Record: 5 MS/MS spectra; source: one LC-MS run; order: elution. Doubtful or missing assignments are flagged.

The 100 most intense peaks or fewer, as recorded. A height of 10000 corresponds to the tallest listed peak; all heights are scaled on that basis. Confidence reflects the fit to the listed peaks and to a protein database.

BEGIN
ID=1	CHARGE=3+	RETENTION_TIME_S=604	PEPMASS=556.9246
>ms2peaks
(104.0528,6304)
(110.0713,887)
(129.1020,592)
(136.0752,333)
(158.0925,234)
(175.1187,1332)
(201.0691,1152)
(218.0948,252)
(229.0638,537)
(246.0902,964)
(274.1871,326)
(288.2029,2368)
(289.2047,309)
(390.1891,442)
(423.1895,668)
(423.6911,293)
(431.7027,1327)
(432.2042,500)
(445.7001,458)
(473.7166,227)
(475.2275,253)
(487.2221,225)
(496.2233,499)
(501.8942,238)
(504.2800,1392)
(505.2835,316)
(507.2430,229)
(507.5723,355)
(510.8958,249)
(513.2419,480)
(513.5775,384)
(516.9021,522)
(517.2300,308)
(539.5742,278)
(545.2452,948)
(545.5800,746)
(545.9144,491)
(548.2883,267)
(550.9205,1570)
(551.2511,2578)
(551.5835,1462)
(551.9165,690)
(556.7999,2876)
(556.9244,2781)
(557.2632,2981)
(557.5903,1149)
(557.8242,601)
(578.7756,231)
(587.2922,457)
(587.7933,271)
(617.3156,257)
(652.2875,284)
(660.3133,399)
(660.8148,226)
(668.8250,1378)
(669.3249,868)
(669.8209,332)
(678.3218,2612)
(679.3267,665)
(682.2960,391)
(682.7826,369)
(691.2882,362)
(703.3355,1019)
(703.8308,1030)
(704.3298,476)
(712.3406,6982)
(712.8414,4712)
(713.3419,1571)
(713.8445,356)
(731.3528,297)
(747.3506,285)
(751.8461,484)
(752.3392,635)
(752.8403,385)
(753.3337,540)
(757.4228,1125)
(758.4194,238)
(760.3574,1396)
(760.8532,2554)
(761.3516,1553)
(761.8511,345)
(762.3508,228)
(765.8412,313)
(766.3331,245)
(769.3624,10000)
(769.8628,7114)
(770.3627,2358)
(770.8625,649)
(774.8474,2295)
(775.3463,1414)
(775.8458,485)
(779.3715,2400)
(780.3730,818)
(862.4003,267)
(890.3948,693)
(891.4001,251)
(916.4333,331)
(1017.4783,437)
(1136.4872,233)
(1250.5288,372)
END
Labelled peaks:
ion	m/z
y1	175.1187
y2	288.2029
y4	504.2800
y5	678.3218
y6	779.3715
y6++	390.1891
y7	916.4333
y8	1017.4783
y9++	587.2922
y10++	668.8250
y11++	712.3406
y11+++	475.2275
y12++	769.3624
y12+++	513.2419
b2	246.0902
b5	652.2875
b7	890.3948
b7++	445.7001
b8++	496.2233
b11++	691.2882
y1-NH3	158.0925
y5-H2O	660.3133
y9-NH3++	578.7756
y11-H2O++	703.3355
y11-NH3++	703.8308
y12-H2O++	760.3574
y12-NH3++	760.8532
b2-NH3	229.0638
b8-H2O++	487.2221
a2	218.0948
a7	862.4003
prec-H2O+++	550.9205
prec-NH3+++	551.2511
prec+++	556.9244
immonium M	104.0528
immonium H	110.0713
immonium Y	136.0752
y2 iso1	289.2047
y4 iso1	505.2835
y12+++ iso1	513.5775
prec-NH3+++ iso1	551.5835
prec-NH3+++ iso2	551.9165
prec+++ iso1	557.2632
y9++ iso1	587.7933
y10++ iso1	669.3249
y10++ iso2	669.8209
y5 iso1	679.3267
y11-NH3++ iso1	704.3298
y11++ iso1	712.8414
y11++ iso2	713.3419
y11++ iso3	713.8445
y12-NH3++ iso1	761.3516
y12-NH3++ iso2	761.8511
y12-NH3++ iso3	762.3508
y12++ iso1	769.8628
y12++ iso2	770.3627
y12++ iso3	770.8625
y6 iso1	780.3730
b7 iso1	891.4001
Top hit: MNSYRTHTC(pam)SELR, 90%
Precursor mass error: +0.7 ppm
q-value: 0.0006

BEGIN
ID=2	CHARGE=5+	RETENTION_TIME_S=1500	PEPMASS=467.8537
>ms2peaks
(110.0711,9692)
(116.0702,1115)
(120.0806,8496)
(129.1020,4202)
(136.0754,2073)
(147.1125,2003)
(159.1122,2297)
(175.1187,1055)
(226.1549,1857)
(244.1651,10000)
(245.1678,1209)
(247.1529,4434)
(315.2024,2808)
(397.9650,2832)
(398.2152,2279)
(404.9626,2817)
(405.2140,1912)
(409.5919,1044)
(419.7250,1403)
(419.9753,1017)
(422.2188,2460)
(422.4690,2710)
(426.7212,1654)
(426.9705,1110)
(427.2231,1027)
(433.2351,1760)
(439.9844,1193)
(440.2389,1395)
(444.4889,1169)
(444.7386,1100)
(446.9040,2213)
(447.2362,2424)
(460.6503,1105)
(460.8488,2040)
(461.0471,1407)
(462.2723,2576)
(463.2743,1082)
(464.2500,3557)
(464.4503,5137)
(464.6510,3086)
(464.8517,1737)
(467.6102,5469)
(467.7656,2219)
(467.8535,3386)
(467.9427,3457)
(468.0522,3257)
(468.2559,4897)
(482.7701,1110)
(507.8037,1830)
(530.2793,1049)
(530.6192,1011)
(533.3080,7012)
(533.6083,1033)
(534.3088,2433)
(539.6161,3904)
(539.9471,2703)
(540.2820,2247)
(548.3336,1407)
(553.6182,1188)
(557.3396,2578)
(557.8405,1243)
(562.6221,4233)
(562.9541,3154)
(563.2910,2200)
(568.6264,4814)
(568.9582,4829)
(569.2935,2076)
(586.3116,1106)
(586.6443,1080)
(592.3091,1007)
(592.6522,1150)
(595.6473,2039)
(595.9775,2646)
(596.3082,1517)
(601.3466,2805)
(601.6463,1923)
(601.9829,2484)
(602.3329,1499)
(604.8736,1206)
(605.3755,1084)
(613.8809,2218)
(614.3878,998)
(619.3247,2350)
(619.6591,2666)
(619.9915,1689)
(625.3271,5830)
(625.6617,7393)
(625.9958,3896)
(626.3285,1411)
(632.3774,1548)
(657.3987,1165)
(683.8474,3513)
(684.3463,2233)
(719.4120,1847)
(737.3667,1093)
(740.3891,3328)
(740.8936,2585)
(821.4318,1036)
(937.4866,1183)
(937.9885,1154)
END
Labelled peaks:
ion	m/z
y1	147.1125
y2	244.1651
y3	315.2024
y4	462.2723
y5	533.3080
y6	632.3774
y7	719.4120
b6	737.3667
b7++	433.2351
b8++	482.7701
b11++	683.8474
b12++	740.3891
b13+++	539.6161
b14+++	568.6264
b15+++	601.6463
b16++	937.4866
b16+++	625.3271
y1-H2O	129.1020
y2-H2O	226.1549
b2-NH3++	120.0806
prec-H2O^5	464.2500
prec-NH3^5	464.4503
prec^5	467.8535
SVAF internal	405.2140
immonium H	110.0711
y2 iso1	245.1678
y4 iso1	463.2743
prec-NH3^5 iso1	464.6510
prec-NH3^5 iso2	464.8517
prec^5 iso1	468.0522
prec^5 iso2	468.2559
y5 iso1	534.3088
b13+++ iso1	539.9471
b13+++ iso2	540.2820
b14+++ iso1	568.9582
b14+++ iso2	569.2935
b15+++ iso1	601.9829
b16+++ iso1	625.6617
b16+++ iso2	625.9958
b16+++ iso3	626.3285
b11++ iso1	684.3463
b12++ iso1	740.8936
b16++ iso1	937.9885
Top hit: VRQHTDKVDC(pam)LLHSVAFAPK, 85%; other, 15%
Precursor mass error: +2.3 ppm
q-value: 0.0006

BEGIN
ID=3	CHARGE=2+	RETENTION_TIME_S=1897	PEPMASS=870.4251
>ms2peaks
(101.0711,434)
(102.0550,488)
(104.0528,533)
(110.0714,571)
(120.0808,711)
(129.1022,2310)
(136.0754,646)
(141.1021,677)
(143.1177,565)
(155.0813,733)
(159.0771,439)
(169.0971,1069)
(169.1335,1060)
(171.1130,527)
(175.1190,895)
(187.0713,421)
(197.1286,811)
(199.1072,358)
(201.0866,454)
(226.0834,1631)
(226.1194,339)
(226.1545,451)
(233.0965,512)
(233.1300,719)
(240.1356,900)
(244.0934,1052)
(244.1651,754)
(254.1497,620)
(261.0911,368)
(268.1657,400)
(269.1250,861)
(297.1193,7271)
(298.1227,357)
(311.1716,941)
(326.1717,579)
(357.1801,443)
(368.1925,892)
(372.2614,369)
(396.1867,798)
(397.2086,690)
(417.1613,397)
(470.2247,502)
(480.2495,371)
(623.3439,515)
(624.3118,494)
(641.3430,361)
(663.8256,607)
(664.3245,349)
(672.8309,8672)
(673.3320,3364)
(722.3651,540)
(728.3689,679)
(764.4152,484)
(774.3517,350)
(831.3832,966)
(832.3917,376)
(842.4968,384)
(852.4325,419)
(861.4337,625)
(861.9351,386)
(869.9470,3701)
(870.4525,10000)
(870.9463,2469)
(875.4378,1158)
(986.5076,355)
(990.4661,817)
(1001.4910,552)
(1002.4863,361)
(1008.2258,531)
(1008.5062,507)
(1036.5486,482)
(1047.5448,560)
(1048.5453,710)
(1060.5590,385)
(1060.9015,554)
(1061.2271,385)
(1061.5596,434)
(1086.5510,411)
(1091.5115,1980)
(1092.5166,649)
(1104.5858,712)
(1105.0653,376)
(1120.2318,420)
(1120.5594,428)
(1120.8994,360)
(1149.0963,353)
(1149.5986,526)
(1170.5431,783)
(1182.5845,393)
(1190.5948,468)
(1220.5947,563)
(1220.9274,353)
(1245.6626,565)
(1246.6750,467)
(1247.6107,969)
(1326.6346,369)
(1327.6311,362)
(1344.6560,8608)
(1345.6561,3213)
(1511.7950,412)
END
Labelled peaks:
ion	m/z
y1	175.1190
y5	641.3430
y6	728.3689
y7	875.4378
y8	990.4661
y9	1091.5115
y11	1247.6107
y12	1344.6560
y12++	672.8309
y13++	722.3651
b3	226.0834
b4	297.1193
b5	396.1867
y12-H2O	1326.6346
y12-H2O++	663.8256
a4	269.1250
a5	368.1925
AV-CO internal	143.1177
PG internal	155.0813
VP-CO internal	169.1335
AV internal	171.1130
VP internal	197.1286
VPG internal	254.1497
AVP internal	268.1657
PGVTD internal	470.2247
immonium H	110.0714
immonium F	120.0808
b4 iso1	298.1227
y12-H2O++ iso1	664.3245
y12++ iso1	673.3320
y9 iso1	1092.5166
y12-H2O iso1	1327.6311
y12 iso1	1345.6561
Top hit: AN(-nh3)GAVPGVTDFSHTLDR, 70%; other, 30%

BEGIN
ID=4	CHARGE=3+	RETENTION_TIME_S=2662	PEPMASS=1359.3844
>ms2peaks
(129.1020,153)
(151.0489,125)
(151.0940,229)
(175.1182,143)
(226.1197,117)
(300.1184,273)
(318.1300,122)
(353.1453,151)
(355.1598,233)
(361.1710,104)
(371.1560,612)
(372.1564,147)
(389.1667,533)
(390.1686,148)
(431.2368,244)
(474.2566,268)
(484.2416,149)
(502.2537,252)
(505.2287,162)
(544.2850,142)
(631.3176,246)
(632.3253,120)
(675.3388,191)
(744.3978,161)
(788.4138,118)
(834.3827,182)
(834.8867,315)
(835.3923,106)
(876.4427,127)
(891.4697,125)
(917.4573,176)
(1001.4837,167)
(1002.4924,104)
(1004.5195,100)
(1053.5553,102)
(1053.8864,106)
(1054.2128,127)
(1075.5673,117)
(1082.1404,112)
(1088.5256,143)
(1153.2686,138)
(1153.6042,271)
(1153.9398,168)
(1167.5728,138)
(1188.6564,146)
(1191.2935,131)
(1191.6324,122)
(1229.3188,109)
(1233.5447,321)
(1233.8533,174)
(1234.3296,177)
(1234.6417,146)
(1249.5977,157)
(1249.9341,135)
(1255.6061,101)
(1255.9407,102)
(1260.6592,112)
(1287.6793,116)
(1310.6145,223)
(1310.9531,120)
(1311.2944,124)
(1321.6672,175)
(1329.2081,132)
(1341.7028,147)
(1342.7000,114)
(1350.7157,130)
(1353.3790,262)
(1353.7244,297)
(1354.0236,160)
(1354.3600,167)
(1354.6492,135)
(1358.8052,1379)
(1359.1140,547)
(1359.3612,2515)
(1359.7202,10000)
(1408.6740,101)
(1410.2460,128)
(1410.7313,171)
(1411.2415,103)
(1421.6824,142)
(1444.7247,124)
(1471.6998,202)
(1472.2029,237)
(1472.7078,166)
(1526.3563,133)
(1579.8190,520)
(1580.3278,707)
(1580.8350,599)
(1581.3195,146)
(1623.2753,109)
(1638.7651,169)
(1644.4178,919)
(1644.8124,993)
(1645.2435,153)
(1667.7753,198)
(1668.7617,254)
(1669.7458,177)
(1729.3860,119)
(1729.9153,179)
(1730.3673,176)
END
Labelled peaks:
ion	m/z
y1	175.1182
y8	876.4427
y9	1004.5195
y10	1075.5673
y11	1188.6564
y26++	1410.2460
y29++	1579.8190
y32++	1729.3860
b4	505.2287
b6	675.3388
b7	788.4138
b8	917.4573
prec-NH3+++	1353.3790
prec-NH3+++ iso1	1353.7244
y29++ iso1	1580.3278
y29++ iso2	1580.8350
Top hit: LFDELGIEPEIYHLNEAHGLAAAFHVLAKTGSVEEVR selected as M+1, 90%
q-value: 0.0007

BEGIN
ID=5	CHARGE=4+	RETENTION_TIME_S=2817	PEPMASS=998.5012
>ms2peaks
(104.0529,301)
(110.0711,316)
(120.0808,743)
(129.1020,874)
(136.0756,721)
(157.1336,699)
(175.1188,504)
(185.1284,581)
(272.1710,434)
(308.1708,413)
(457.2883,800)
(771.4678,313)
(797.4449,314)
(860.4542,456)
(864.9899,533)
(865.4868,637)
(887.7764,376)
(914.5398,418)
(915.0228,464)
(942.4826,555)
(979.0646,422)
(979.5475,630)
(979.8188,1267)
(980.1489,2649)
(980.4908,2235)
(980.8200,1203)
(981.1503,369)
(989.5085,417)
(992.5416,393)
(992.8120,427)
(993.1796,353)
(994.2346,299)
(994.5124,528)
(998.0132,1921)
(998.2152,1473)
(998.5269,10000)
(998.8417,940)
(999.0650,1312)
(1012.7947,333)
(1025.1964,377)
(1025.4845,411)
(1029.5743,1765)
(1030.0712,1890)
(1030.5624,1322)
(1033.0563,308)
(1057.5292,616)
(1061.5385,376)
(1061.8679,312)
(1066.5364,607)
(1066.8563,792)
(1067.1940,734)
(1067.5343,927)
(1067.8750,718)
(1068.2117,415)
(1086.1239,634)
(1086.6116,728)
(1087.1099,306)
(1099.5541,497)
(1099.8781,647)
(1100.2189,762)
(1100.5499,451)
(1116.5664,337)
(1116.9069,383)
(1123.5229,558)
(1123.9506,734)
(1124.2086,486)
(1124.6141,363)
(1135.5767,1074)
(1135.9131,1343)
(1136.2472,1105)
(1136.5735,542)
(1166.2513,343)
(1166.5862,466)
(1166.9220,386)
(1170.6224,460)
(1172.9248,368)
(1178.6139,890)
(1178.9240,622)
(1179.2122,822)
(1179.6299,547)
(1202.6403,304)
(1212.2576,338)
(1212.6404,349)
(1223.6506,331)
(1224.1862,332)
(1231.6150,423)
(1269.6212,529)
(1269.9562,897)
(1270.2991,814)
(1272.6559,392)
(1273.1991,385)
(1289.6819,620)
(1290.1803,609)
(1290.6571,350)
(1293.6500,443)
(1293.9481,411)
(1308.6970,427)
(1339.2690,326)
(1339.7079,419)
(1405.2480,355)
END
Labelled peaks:
ion	m/z
y1	175.1188
y4	457.2883
y6	771.4678
y19++	1124.6141
y22++	1289.6819
y28+++	1116.5664
y29+++	1135.5767
y31+++	1212.2576
y33+++	1269.6212
b2	185.1284
a2	157.1336
prec-NH3++++	994.2346
immonium M	104.0529
immonium F	120.0808
immonium Y	136.0756
y28+++ iso1	1116.9069
y29+++ iso1	1135.9131
y29+++ iso2	1136.2472
y29+++ iso3	1136.5735
y33+++ iso1	1269.9562
y33+++ iso2	1270.2991
y22++ iso1	1290.1803
Top hit: IADGTEGFQTYMVSQDKDLGQLISSTC(pam)FLWKPGKR, 35%; other, 65%

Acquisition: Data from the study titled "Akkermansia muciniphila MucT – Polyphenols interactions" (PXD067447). This one is from Akkermansia muciniphila ATCC BAA-835. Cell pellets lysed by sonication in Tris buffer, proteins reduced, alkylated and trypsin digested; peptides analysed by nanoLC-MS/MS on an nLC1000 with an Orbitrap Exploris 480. Conditions of this sample: strain: MucT (ATCC BAA-835); material: cells; medium: basal medium; treatment: vehicle control; time: 21 h. The digest was prepared with trypsin. For these measurements the instrument was Orbitrap Exploris 480 and fragmentation was done by HCD.